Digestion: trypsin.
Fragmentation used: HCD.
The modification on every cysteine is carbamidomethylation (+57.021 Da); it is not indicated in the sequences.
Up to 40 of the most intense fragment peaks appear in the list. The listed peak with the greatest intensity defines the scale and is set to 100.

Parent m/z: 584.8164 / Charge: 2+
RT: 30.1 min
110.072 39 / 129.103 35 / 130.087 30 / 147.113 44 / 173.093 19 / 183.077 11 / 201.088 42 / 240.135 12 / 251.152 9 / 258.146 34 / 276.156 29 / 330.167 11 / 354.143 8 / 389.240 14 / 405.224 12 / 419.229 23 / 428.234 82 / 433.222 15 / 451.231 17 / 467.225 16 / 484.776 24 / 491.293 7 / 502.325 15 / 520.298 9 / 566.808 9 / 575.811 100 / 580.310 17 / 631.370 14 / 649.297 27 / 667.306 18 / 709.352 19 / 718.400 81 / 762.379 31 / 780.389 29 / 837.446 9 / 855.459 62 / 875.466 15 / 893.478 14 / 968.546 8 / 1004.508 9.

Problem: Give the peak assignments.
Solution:
y1	147.11
y2	276.16
y3	389.24
y4	502.33
y5	631.37
y6	718.40
y7	855.46
y7^2	428.23
y8	968.55
y8^2	484.78
y9^2	520.30
b2	201.09
b4	451.23
b6	667.31
b7	780.39
b8	893.48
y1-18	129.10
y1-17	130.09
y2-18	258.15
y7-18	837.45
y7-18^2	419.23
b2-18	183.08
b4-18	433.22
b6-18	649.30
b7-18	762.38
b8-18	875.47
b9-18	1004.51
a2	173.09
prec-18^2	575.81
internal IH	251.15
internal SQ[+0.9840]L	330.17
internal HSQ[+0.9840]	354.14
internal IHSQ[+0.9840]	467.23
immonium H	110.07

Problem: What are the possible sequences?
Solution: EAIHSQ[+0.9840]LLEK (prob. 99%)

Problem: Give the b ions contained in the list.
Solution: b2, b4, b6, b7 and b8.